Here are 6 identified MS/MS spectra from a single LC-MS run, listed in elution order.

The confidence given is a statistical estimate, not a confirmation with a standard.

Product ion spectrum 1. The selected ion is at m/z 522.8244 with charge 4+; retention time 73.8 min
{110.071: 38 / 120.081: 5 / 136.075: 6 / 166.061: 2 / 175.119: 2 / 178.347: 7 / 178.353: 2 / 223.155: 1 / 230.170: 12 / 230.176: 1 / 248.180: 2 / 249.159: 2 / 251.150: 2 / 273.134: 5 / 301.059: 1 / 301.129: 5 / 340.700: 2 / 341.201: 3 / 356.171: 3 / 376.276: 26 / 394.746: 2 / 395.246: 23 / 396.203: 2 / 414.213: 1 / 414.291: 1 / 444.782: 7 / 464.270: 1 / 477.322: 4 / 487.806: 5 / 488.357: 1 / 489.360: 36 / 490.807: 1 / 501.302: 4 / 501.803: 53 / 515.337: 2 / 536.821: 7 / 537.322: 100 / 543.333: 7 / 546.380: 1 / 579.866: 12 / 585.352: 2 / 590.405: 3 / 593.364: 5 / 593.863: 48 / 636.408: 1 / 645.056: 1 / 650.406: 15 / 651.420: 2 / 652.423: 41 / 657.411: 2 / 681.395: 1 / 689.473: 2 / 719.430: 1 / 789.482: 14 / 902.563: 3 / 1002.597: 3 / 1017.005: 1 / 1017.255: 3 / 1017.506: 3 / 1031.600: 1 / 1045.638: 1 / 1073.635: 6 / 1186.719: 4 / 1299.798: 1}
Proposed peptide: (+229.16)-K(+229.16)SDVNAIIHYLK(+229.16)
Match probability: 99%
Source protein: Antiviral innate immune response effector IFIT1 (IFIT1, P09914)
Residues: 393-404
Protein's organism: Homo sapiens
Explained peaks:
{110.071: 38 imm H / 120.081: 5 n/a / 136.075: 6 imm Y / 166.061: 2 n/a / 175.119: 2 n/a / 178.347: 7 n/a / 178.353: 2 n/a / 223.155: 1 int(IH-CO) / 230.170: 12 whole tag / 230.176: 1 n/a / 248.180: 2 n/a / 249.159: 2 n/a / 251.150: 2 int(IH) / 273.134: 5 int(HY-CO) / 301.059: 1 n/a / 301.129: 5 int(HY) / 340.700: 2 n/a / 341.201: 3 n/a / 356.171: 3 n/a / 376.276: 26 y1 / 394.746: 2 n/a / 395.246: 23 b3 2+ / 396.203: 2 n/a / 414.213: 1 int(IHY) / 414.291: 1 n/a / 444.782: 7 b4 2+ / 464.270: 1 n/a / 477.322: 4 n/a / 487.806: 5 n/a / 488.357: 1 n/a / 489.360: 36 y2 / 490.807: 1 n/a / 501.302: 4 n/a / 501.803: 53 b5 2+ / 515.337: 2 n/a / 536.821: 7 n/a / 537.322: 100 b6 2+ / 543.333: 7 n/a / 546.380: 1 n/a / 579.866: 12 n/a / 585.352: 2 b7-NH3 2+ / 590.405: 3 n/a / 593.364: 5 n/a / 593.863: 48 b7 2+ / 636.408: 1 n/a / 645.056: 1 n/a / 650.406: 15 b8 2+ / 651.420: 2 n/a / 652.423: 41 y3 / 657.411: 2 n/a / 681.395: 1 n/a / 689.473: 2 n/a / 719.430: 1 n/a / 789.482: 14 b3 / 902.563: 3 y5 / 1002.597: 3 b5 / 1017.005: 1 n/a / 1017.255: 3 n/a / 1017.506: 3 n/a / 1031.600: 1 n/a / 1045.638: 1 a6 / 1073.635: 6 b6 / 1186.719: 4 b7 / 1299.798: 1 b8}

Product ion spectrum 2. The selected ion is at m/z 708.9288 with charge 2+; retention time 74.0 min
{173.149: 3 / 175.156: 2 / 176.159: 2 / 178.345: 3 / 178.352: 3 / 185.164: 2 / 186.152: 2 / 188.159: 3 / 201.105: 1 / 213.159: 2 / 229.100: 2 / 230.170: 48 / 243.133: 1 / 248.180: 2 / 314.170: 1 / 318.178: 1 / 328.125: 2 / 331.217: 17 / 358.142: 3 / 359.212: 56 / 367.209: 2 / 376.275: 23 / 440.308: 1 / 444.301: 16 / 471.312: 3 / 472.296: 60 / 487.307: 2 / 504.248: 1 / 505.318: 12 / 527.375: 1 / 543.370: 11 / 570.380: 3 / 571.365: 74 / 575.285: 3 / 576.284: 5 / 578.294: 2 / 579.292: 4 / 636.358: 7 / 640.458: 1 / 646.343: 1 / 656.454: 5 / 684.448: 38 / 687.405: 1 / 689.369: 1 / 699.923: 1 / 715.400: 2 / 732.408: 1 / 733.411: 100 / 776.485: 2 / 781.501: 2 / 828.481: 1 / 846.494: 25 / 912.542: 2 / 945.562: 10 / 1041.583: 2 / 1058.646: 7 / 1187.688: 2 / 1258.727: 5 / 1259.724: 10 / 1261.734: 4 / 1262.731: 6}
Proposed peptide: (+229.16)-EIVLPMEK(+229.16)
Match probability: 99%
Source protein: Rab GTPase-binding effector protein 2 (RABEP2, Q9H5N1)
Residues: 154-161
Protein's organism: Homo sapiens
Explained peaks:
{173.149: 3 n/a / 175.156: 2 n/a / 176.159: 2 n/a / 178.345: 3 n/a / 178.352: 3 n/a / 185.164: 2 int(IV-CO) / 186.152: 2 n/a / 188.159: 3 n/a / 201.105: 1 int(PM-CO) / 213.159: 2 int(IV) / 229.100: 2 int(PM) / 230.170: 48 whole tag / 243.133: 1 n/a / 248.180: 2 n/a / 314.170: 1 n/a / 318.178: 1 n/a / 328.125: 2 n/a / 331.217: 17 a1 / 358.142: 3 int(PME) / 359.212: 56 b1 / 367.209: 2 y4 2+ / 376.275: 23 y1 / 440.308: 1 n/a / 444.301: 16 a2 / 471.312: 3 n/a / 472.296: 60 b2 / 487.307: 2 y2-H2O / 504.248: 1 n/a / 505.318: 12 y2 / 527.375: 1 n/a / 543.370: 11 a3 / 570.380: 3 n/a / 571.365: 74 b3 / 575.285: 3 n/a / 576.284: 5 n/a / 578.294: 2 n/a / 579.292: 4 n/a / 636.358: 7 y3 / 640.458: 1 n/a / 646.343: 1 n/a / 656.454: 5 a4 / 684.448: 38 b4 / 687.405: 1 n/a / 689.369: 1 n/a / 699.923: 1 prec-H2O 2+ / 715.400: 2 y4-H2O / 732.408: 1 n/a / 733.411: 100 y4 / 776.485: 2 n/a / 781.501: 2 b5 / 828.481: 1 y5-H2O / 846.494: 25 y5 / 912.542: 2 b6 / 945.562: 10 y6 / 1041.583: 2 b7 / 1058.646: 7 y7 / 1187.688: 2 n/a / 1258.727: 5 n/a / 1259.724: 10 n/a / 1261.734: 4 n/a / 1262.731: 6 n/a}

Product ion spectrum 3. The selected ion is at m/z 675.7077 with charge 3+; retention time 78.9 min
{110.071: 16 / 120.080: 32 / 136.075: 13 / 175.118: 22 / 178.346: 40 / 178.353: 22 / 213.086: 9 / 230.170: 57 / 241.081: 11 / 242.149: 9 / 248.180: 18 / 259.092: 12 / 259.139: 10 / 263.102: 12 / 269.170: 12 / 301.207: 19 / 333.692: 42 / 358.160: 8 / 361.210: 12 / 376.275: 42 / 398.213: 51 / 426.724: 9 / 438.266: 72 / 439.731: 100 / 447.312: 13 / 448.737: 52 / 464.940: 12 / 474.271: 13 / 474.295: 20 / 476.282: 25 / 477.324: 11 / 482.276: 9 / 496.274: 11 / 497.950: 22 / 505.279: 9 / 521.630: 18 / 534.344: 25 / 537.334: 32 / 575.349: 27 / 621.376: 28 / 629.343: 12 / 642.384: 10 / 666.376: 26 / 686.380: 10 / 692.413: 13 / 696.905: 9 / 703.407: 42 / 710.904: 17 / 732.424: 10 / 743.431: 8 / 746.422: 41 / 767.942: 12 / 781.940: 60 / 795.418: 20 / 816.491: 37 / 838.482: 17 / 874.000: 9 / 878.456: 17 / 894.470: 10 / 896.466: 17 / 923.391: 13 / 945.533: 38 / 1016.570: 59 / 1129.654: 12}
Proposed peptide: (+229.16)-AHVEETLAEIQVSLTR
Match probability: 99%
Source protein: Golgb1 protein (Golgb1, B2RWW2)
Residues: 2141-2156
Protein's organism: Mus musculus
Explained peaks:
{110.071: 16 imm H / 120.080: 32 n/a / 136.075: 13 n/a / 175.118: 22 y1 / 178.346: 40 n/a / 178.353: 22 n/a / 213.086: 9 n/a / 230.170: 57 whole tag / 241.081: 11 int(EE-H2O) / 242.149: 9 int(IQ) / 248.180: 18 n/a / 259.092: 12 int(EE) / 259.139: 10 y2-NH3 / 263.102: 12 n/a / 269.170: 12 b3 2+ / 301.207: 19 b1 / 333.692: 42 b4 2+ / 358.160: 8 int(VEE) / 361.210: 12 n/a / 376.275: 42 n/a / 398.213: 51 b5 2+ / 426.724: 9 n/a / 438.266: 72 b2 / 439.731: 100 b6-H2O 2+ / 447.312: 13 n/a / 448.737: 52 b6 2+ / 464.940: 12 n/a / 474.271: 13 n/a / 474.295: 20 n/a / 476.282: 25 y4 / 477.324: 11 n/a / 482.276: 9 n/a / 496.274: 11 b7-H2O 2+ / 497.950: 22 n/a / 505.279: 9 b7 2+ / 521.630: 18 n/a / 534.344: 25 n/a / 537.334: 32 b3 / 575.349: 27 y5 / 621.376: 28 n/a / 629.343: 12 n/a / 642.384: 10 n/a / 666.376: 26 b4 / 686.380: 10 y6-NH3 / 692.413: 13 n/a / 696.905: 9 n/a / 703.407: 42 y6 / 710.904: 17 n/a / 732.424: 10 n/a / 743.431: 8 n/a / 746.422: 41 n/a / 767.942: 12 n/a / 781.940: 60 n/a / 795.418: 20 b5 / 816.491: 37 y7 / 838.482: 17 n/a / 874.000: 9 n/a / 878.456: 17 b6-H2O / 894.470: 10 n/a / 896.466: 17 b6 / 923.391: 13 n/a / 945.533: 38 y8 / 1016.570: 59 y9 / 1129.654: 12 y10}

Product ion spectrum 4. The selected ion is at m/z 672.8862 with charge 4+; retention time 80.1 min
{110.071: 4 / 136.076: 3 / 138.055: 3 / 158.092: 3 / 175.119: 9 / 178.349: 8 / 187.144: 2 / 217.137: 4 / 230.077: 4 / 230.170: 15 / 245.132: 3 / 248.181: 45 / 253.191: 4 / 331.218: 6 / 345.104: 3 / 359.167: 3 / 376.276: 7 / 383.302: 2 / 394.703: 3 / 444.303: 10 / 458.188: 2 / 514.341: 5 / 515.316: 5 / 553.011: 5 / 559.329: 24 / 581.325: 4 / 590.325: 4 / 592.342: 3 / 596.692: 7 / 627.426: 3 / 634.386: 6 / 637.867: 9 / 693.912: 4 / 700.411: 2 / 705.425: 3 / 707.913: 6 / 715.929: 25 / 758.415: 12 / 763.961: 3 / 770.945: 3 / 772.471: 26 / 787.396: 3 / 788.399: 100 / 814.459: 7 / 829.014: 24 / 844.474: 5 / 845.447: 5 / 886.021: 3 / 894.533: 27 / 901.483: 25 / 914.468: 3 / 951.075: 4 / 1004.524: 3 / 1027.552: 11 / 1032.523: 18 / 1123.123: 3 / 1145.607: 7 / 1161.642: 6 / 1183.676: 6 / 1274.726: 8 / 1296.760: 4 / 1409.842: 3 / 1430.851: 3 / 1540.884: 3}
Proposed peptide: (+229.16)-TLDNDIMLIK(+229.16)LSSP(+15.99)VTLNAR
Match probability: 90%
Explained peaks:
{110.071: 4 n/a / 136.076: 3 n/a / 138.055: 3 n/a / 158.092: 3 y1-NH3 / 175.119: 9 y1 / 178.349: 8 n/a / 187.144: 2 n/a / 217.137: 4 int(IM-CO) / 230.077: 4 int(DN) / 230.170: 15 whole tag / 245.132: 3 int(IM) / 248.181: 45 n/a / 253.191: 4 n/a / 331.218: 6 b1 / 345.104: 3 int(DND) / 359.167: 3 n/a / 376.276: 7 n/a / 383.302: 2 n/a / 394.703: 3 n/a / 444.303: 10 b2 / 458.188: 2 int(LDND) / 514.341: 5 n/a / 515.316: 5 y12 3+ / 553.011: 5 y13 3+ / 559.329: 24 b3 / 581.325: 4 n/a / 590.325: 4 n/a / 592.342: 3 n/a / 596.692: 7 y14 3+ / 627.426: 3 n/a / 634.386: 6 y15 3+ / 637.867: 9 n/a / 693.912: 4 n/a / 700.411: 2 n/a / 705.425: 3 n/a / 707.913: 6 n/a / 715.929: 25 y11 2+ / 758.415: 12 n/a / 763.961: 3 y12-NH3 2+ / 770.945: 3 n/a / 772.471: 26 y12 2+ / 787.396: 3 n/a / 788.399: 100 b5 / 814.459: 7 n/a / 829.014: 24 y13 2+ / 844.474: 5 n/a / 845.447: 5 n/a / 886.021: 3 y14-NH3 2+ / 894.533: 27 y14 2+ / 901.483: 25 b6 / 914.468: 3 n/a / 951.075: 4 y15 2+ / 1004.524: 3 a7 / 1027.552: 11 n/a / 1032.523: 18 b7 / 1123.123: 3 y18 2+ / 1145.607: 7 b8 / 1161.642: 6 n/a / 1183.676: 6 n/a / 1274.726: 8 n/a / 1296.760: 4 n/a / 1409.842: 3 n/a / 1430.851: 3 y11 / 1540.884: 3 n/a}

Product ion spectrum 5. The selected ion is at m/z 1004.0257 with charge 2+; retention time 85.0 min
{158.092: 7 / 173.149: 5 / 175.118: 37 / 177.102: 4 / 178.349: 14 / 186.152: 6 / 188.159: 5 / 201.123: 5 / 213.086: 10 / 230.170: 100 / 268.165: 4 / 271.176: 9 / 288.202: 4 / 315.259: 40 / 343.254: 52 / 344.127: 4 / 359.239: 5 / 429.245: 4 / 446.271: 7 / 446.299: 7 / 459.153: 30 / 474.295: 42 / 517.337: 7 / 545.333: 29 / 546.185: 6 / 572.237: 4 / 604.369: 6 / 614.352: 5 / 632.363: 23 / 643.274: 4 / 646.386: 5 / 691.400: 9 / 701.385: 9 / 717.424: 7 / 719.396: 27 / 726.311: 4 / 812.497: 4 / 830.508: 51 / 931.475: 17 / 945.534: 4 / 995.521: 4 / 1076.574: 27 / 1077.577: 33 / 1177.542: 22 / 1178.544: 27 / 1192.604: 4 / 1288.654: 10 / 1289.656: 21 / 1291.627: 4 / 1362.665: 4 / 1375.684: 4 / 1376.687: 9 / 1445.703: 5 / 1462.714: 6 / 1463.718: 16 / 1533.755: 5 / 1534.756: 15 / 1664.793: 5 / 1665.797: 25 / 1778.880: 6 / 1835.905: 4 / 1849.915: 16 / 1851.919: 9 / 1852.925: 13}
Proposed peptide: (+229.16)-IMASSPDMDLATVSALR
Match probability: 99%
Source protein: Pyrroline-5-carboxylate reductase 1, mitochondrial (PYCR1, P32322)
Residues: 30-46
Protein's organism: Homo sapiens
Explained peaks:
{158.092: 7 y1-NH3 / 173.149: 5 n/a / 175.118: 37 y1 / 177.102: 4 n/a / 178.349: 14 n/a / 186.152: 6 n/a / 188.159: 5 n/a / 201.123: 5 int(TV) / 213.086: 10 int(PD) / 230.170: 100 whole tag / 268.165: 4 n/a / 271.176: 9 y2-NH3 / 288.202: 4 y2 / 315.259: 40 a1 / 343.254: 52 b1 / 344.127: 4 int(PDM) / 359.239: 5 y3 / 429.245: 4 y4-NH3 / 446.271: 7 y4 / 446.299: 7 a2 / 459.153: 30 int(PDMD) / 474.295: 42 b2 / 517.337: 7 a3 / 545.333: 29 b3 / 546.185: 6 n/a / 572.237: 4 int(PDMDL) / 604.369: 6 a4 / 614.352: 5 b4-H2O / 632.363: 23 b4 / 643.274: 4 int(PDMDLA) / 646.386: 5 y6 / 691.400: 9 a5 / 701.385: 9 b5-H2O / 717.424: 7 y7 / 719.396: 27 b5 / 726.311: 4 n/a / 812.497: 4 y8-H2O / 830.508: 51 y8 / 931.475: 17 b7 / 945.534: 4 y9 / 995.521: 4 n/a / 1076.574: 27 y10 / 1077.577: 33 y10 M+1 / 1177.542: 22 b9 / 1178.544: 27 b9 M+1 / 1192.604: 4 n/a / 1288.654: 10 y12 / 1289.656: 21 n/a / 1291.627: 4 n/a / 1362.665: 4 n/a / 1375.684: 4 y13 / 1376.687: 9 n/a / 1445.703: 5 y14-NH3 / 1462.714: 6 b12 / 1463.718: 16 n/a / 1533.755: 5 y15 / 1534.756: 15 n/a / 1664.793: 5 y16 / 1665.797: 25 n/a / 1778.880: 6 n/a / 1835.905: 4 n/a / 1849.915: 16 n/a / 1851.919: 9 n/a / 1852.925: 13 n/a}

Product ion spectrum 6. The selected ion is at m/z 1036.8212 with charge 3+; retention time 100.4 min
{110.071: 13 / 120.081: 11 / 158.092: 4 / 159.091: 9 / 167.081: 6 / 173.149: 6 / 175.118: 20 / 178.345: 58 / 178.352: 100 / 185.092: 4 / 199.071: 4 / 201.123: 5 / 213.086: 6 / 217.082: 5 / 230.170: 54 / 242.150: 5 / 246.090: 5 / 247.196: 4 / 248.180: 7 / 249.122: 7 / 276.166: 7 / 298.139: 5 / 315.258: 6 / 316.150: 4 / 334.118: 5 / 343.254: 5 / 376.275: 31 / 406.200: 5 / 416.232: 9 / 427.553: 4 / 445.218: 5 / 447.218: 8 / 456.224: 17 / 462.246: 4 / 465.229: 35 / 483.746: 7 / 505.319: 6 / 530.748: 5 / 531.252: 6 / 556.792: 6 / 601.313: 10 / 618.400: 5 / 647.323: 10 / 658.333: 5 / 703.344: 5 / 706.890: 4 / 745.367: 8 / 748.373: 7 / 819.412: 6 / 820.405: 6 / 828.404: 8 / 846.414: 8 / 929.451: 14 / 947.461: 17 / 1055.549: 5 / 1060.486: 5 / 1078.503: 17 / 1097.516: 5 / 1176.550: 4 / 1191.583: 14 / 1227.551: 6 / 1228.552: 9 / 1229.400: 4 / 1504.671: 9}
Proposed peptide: (+229.16)-ADGQGSTTMLVDTVFEMNYATGQWTR
Match probability: 99%
Explained peaks:
{110.071: 13 n/a / 120.081: 11 imm F / 158.092: 4 y1-NH3 / 159.091: 9 imm W / 167.081: 6 n/a / 173.149: 6 n/a / 175.118: 20 y1 / 178.345: 58 n/a / 178.352: 100 n/a / 185.092: 4 n/a / 199.071: 4 n/a / 201.123: 5 n/a / 213.086: 6 n/a / 217.082: 5 n/a / 230.170: 54 whole tag / 242.150: 5 n/a / 246.090: 5 n/a / 247.196: 4 n/a / 248.180: 7 n/a / 249.122: 7 n/a / 276.166: 7 y2 / 298.139: 5 int(VDT-H2O) / 315.258: 6 n/a / 316.150: 4 int(VDT) / 334.118: 5 n/a / 343.254: 5 n/a / 376.275: 31 n/a / 406.200: 5 n/a / 416.232: 9 b2 / 427.553: 4 n/a / 445.218: 5 y3-NH3 / 447.218: 8 n/a / 456.224: 17 n/a / 462.246: 4 y3 / 465.229: 35 n/a / 483.746: 7 n/a / 505.319: 6 n/a / 530.748: 5 n/a / 531.252: 6 n/a / 556.792: 6 n/a / 601.313: 10 b4 / 618.400: 5 n/a / 647.323: 10 y5 / 658.333: 5 b5 / 703.344: 5 n/a / 706.890: 4 n/a / 745.367: 8 b6 / 748.373: 7 y6 / 819.412: 6 y7 / 820.405: 6 n/a / 828.404: 8 b7-H2O / 846.414: 8 b7 / 929.451: 14 b8-H2O / 947.461: 17 b8 / 1055.549: 5 n/a / 1060.486: 5 b9-H2O / 1078.503: 17 b9 / 1097.516: 5 n/a / 1176.550: 4 n/a / 1191.583: 14 b10 / 1227.551: 6 y10 / 1228.552: 9 y10 M+1 / 1229.400: 4 n/a / 1504.671: 9 n/a}

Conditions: The study covers Homo sapiens and Mus musculus. Cryo-pulverized tumors lysed in 8M urea, LysC/trypsin digested, TMT11 labelled, high-pH RP fractionated (96 to 25 fractions); Fe-NTA phosphopeptide enrichment; Easy-nLC 1200 with Orbitrap Fusion Lumos, HCD. Recorded for this sample: material: patient-derived xenograft tumor; clinical group: ER-positive breast cancer; fraction: 05. Protein cleavage by trypsin. Fragmentation used: HCD.